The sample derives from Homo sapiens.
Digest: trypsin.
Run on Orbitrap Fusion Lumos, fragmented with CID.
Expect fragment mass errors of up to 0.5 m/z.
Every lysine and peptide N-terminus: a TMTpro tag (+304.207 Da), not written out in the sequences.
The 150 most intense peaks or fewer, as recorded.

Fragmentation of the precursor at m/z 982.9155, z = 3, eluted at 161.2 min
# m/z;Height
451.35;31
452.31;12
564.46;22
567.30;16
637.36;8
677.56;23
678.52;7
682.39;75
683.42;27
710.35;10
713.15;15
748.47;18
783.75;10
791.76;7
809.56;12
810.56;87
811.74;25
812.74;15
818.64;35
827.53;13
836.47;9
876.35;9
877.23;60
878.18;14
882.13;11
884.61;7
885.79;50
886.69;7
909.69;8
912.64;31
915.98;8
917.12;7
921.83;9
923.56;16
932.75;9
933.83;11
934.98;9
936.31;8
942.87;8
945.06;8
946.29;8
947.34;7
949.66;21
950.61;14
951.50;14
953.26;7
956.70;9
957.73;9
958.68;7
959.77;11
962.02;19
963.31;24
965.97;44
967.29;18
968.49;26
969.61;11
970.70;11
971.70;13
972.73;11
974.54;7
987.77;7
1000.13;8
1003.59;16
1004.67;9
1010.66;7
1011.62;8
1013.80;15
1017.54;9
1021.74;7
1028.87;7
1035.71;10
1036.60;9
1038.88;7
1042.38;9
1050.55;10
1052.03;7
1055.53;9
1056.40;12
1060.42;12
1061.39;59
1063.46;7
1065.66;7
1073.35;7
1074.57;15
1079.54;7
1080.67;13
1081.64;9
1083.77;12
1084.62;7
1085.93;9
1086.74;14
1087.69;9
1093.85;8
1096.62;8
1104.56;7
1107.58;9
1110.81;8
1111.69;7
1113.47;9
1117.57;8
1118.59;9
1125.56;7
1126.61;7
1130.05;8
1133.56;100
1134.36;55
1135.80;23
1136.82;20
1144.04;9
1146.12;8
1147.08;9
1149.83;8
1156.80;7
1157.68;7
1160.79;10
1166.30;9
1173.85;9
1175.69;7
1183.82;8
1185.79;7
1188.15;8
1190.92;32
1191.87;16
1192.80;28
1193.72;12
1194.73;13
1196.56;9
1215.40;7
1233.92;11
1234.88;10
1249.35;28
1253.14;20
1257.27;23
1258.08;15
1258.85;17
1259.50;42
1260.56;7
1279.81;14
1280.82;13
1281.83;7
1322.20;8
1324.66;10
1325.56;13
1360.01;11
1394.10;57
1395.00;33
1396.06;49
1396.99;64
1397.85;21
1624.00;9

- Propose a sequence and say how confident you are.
  FDDPGLMLMGFKPLVLLK, 0.99

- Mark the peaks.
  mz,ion
451.35,y1
564.46,y2
567.30,b2
677.56,y3
678.52,y3 iso1
682.39,b3
683.42,b3 iso1
836.47,b5
949.66,b6
950.61,b6 iso1
1056.40,y13(2+)
1080.67,b7
1081.64,b7 iso1
1133.56,y15(2+)
1135.80,b15(2+)
1175.69,b8-18
1190.92,y16(2+)
1324.66,b9

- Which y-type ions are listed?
  y1, y2, y3, y13, y15 and y16.

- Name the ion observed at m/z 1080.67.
  At m/z 1080.67: b7, corresponding to the first 7 residues (FDDPGLM), charge 1+.

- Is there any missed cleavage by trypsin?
  The peptide contains none.

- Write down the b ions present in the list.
  b2, b3, b5, b6, b7, b9 and b15.